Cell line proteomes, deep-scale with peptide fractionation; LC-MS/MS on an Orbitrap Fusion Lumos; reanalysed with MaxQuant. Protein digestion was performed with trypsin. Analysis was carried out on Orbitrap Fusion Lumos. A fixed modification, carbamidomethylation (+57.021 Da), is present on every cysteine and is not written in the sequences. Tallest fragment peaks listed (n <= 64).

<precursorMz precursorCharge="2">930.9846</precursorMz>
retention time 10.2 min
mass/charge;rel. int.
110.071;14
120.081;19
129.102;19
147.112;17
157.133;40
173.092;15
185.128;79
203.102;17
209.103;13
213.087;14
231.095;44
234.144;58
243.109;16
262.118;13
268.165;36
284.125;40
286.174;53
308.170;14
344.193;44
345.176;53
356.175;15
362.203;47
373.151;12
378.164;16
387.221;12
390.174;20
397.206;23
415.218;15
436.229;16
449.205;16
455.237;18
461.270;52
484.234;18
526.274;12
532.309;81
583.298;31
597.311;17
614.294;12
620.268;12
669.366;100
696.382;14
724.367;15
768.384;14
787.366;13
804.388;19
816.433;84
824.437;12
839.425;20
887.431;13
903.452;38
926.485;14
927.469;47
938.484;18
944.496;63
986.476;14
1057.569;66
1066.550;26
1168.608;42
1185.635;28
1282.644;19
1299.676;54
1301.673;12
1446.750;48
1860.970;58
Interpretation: IATEFNQLQFHAVQSK
Probability correct: 99%
Other possibilities: none close
Mods: none; Matched intensity: 78%; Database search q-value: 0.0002; Measured neutral mass: 1859.955 Da; Order taken from the database: I1-A2
Peak labels:
* 147.112 = y1
* 234.144 = y2
* 362.203 = y3
* 461.270 = y4
* 532.309 = y5
* 669.366 = y6
* 816.433 = y7
* 944.496 = y8
* 1057.569 = y9
* 1185.635 = y10
* 1299.676 = y11
* 1446.750 = y12
* 185.128 = b2
* 286.174 = b3
* 415.218 = b4
* 804.388 = b7
* 129.102 = y1-H2O
* 344.193 = y3-H2O
* 345.176 = y3-NH3
* 926.485 = y8-H2O
* 927.469 = y8-NH3
* 1168.608 = y10-NH3
* 1282.644 = y11-NH3
* 268.165 = b3-H2O
* 397.206 = b4-H2O
* 787.366 = b7-NH3
* 157.133 = a2
* 387.221 = a4
* 173.092 = int AT
* 203.102 = int TE-CO
* 209.103 = int HA
* 213.087 = int TE-H2O
* 231.095 = int TE
* 243.109 = int NQ
* 262.118 = int FN
* 308.170 = int HAV
* 378.164 = int TEF
* 390.174 = int FNQ
* 436.229 = int HAVQ
* 449.205 = int ATEF
* 455.237 = int FHAV
* 526.274 = int LQFH
* 110.071 = imm(H)
* 120.081 = imm(F)